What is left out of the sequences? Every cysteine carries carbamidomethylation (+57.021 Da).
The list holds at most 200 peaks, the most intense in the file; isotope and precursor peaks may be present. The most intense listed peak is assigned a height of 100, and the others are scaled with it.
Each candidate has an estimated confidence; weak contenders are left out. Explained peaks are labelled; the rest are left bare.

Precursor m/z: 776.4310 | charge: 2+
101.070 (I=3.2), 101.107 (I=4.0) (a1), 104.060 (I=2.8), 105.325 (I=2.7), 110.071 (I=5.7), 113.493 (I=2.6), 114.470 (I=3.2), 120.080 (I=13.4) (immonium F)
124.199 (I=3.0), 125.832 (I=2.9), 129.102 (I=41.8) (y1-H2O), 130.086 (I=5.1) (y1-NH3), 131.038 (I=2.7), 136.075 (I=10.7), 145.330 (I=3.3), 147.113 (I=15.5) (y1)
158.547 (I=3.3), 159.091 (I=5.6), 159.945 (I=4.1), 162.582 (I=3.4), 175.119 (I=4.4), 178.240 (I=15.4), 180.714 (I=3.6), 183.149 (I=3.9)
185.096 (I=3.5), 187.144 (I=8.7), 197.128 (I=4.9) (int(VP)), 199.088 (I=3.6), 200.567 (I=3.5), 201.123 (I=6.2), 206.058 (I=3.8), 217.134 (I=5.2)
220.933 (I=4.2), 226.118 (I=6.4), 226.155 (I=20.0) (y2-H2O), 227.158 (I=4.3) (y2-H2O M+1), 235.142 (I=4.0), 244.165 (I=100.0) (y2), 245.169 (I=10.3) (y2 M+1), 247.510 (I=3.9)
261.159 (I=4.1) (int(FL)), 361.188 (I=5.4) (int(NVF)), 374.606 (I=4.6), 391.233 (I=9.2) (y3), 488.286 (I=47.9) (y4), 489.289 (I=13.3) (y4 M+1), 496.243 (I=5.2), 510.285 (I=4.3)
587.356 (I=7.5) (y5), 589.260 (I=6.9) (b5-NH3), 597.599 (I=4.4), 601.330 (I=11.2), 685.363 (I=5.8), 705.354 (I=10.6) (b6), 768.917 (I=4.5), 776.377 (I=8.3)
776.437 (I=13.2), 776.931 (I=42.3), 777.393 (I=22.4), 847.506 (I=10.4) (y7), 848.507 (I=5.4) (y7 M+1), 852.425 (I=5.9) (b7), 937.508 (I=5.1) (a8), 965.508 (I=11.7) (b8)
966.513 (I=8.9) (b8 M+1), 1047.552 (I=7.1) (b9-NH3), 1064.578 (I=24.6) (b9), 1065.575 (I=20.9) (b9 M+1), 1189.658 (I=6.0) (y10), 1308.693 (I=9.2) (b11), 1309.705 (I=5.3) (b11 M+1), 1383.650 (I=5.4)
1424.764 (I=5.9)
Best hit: KSFENVFLVPFPK [0.99]
Mods: none
Error: -1.5 ppm
Bonds covered: 8 of 12
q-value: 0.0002
Order not fixed by the main ion series: K1-F3, E4-V6

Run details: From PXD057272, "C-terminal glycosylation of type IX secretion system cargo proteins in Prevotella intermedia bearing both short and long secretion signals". Material from Prevotella intermedia ATCC 25611 = DSM 20706 was analysed. Sample conditions: strain: ATCC 25611; medium: brain-heart infusion and tryptic soy broth with hemin, vitamin K and cysteine; time: 24 h growth. Protein cleavage by trypsin. Peptides were fragmented with HCD and the spectra were recorded on Orbitrap Fusion Lumos.